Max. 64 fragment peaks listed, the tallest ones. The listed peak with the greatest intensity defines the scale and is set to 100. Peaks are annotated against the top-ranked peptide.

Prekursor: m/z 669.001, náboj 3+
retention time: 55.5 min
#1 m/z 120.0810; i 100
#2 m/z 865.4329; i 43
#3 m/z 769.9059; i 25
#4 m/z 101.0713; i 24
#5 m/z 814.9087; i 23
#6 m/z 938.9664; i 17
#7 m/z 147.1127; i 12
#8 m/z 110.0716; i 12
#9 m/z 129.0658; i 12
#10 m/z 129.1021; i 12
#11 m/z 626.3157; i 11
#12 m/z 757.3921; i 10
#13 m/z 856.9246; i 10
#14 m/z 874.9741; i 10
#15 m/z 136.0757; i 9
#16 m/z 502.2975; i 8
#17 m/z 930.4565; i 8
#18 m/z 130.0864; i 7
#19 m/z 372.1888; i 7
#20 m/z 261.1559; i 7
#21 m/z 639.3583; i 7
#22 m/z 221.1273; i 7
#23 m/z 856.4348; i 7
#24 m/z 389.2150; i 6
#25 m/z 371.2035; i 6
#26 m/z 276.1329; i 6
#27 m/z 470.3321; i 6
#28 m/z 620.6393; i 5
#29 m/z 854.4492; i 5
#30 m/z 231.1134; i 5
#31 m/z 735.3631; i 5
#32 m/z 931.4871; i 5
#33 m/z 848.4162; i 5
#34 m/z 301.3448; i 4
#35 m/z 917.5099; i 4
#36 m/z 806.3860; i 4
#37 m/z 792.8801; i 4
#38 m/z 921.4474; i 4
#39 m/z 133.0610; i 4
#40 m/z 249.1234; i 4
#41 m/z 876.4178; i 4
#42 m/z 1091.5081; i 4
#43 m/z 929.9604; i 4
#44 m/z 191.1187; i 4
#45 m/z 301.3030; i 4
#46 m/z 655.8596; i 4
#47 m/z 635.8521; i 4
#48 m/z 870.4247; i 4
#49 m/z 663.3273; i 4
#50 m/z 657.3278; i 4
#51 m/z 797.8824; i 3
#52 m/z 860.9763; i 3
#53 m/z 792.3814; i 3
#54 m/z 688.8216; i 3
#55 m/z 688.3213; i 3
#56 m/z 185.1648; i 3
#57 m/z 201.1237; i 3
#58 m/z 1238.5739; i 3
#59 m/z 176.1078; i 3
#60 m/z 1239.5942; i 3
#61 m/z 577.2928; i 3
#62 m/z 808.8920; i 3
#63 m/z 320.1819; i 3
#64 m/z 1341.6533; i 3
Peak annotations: 120.0810 (imm(F)); 865.4329 (y(14)++); 101.0713 (a(2)+); 814.9087 (y(13)++); 938.9664 (y(15)++); 147.1127 (y(1)+); 110.0716 (imm(H)); 129.0658 (b(2)+); 129.1021 (y(1)-H2O+); 626.3157 (y(15)+++); 757.3921 (y(12)++); 856.9246 (y(14)-NH3++); 502.2975 (y(4)+); 930.4565 (y(15)-NH3++); 130.0864 (y(1)-NH3+); 372.1888 (y(3)-NH3+); 261.1559 (y(2)+); 639.3583 (y(5)+); 221.1273 (internal FT-CO); 856.4348 (y(14)-H2O++); 389.2150 (y(3)+); 371.2035 (y(3)-H2O+); 276.1329 (b(3)+); 854.4492 (y(7)+); 231.1134 (internal FT-H2O); 806.3860 (y(13)-NH3++); 249.1234 (internal FT); 635.8521 (y(10)++); 663.3273 (p-NH3+++); 1238.5739 (b(11)+); 577.2928 (y(14)+++); 808.8920 (b(14)++); 320.1819 (y(5)++)
Candidate sequences:
1) GAFTDNERIFSQHLQNK (99%)
Modifications: none; Formula: C87H133N27O28; Monoisotopic mass: 2003.9813 Da; Matched intensity: 72%; Protein match: Presequence protease, mitochondrial (Pitrm1, Q8K411); Protein positions: 208-224; Observed mass: 2003.981 Da; Order not fixed by the main ion series: G1-A2, N6-E7, R8-F10

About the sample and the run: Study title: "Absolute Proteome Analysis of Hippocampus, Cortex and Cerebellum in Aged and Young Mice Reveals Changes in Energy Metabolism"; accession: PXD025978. Organism of origin: Mus musculus. Label-free total protein approach proteomics comparing young (1 month) and aged (22 month) mouse brains. Hippocampus, frontal cortex and cerebellum from five animals per age group were analysed to assess age-related changes in energy metabolism and neurotransmission proteins. The sample: strain: C57BL/10J; extract: SDS lysate, MED FASP LysC and trypsin digest. Digestion enzyme: trypsin. The measurements used Q Exactive HF as the mass spectrometer and HCD for fragmentation.